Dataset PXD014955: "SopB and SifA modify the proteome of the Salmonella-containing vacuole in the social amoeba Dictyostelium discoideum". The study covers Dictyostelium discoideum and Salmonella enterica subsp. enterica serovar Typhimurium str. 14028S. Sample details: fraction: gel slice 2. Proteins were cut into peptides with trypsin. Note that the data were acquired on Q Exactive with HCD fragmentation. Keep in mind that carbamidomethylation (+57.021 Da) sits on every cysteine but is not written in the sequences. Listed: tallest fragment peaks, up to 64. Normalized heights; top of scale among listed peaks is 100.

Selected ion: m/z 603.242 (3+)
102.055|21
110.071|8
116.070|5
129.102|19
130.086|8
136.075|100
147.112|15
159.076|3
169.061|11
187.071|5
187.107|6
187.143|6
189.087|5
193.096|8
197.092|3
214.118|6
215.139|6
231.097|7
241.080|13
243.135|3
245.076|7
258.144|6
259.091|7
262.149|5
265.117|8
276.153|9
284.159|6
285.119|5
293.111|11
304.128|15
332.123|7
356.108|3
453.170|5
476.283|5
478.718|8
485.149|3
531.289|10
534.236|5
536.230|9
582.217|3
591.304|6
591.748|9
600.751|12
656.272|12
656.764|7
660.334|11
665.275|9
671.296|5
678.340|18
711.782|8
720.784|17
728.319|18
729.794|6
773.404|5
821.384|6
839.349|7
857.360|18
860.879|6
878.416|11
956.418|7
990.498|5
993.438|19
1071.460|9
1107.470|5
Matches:
  EGYEEEDVEGHEEEK (prob. 99%)
Mods: none
Formula: C74H106N18O35
Calculated monoisotopic mass: 1806.7068 Da
Explained intensity: 67%
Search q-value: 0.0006
Protein: S5 DRBM domain-containing protein (DDB_G0293090, Q54CA5)
Residues: 972-986
Observed mass: 1806.704 Da
Annotated peaks: 102.055 (a1) | 110.071 (imm(H)) | 129.102 (y1-18) | 130.086 (y1-17) | 136.075 (imm(Y)) | 147.112 (y1) | 159.076 (a2) | 169.061 (b2-18) | 187.071 (b2) | 231.097 (internal EE-28) | 241.080 (internal EE-18) | 245.076 (internal ED) | 258.144 (y2-18) | 259.091 (internal EE) | 265.117 (internal YE-28) | 276.153 (y2) | 293.111 (internal YE) | 332.123 (b3-18) | 453.170 (internal EGHE) | 478.718 (y8^2+) | 534.236 (y4) | 536.230 (y9^2+) | 591.748 (y10-18^2+) | 600.751 (y10^2+) | 656.272 (y11-18^2+) | 656.764 (y11-17^2+) | 665.275 (y11^2+) | 671.296 (y5) | 720.784 (y12-18^2+) | 728.319 (y6) | 729.794 (y12^2+) | 839.349 (y7-18) | 857.360 (y7) | 1071.460 (y9)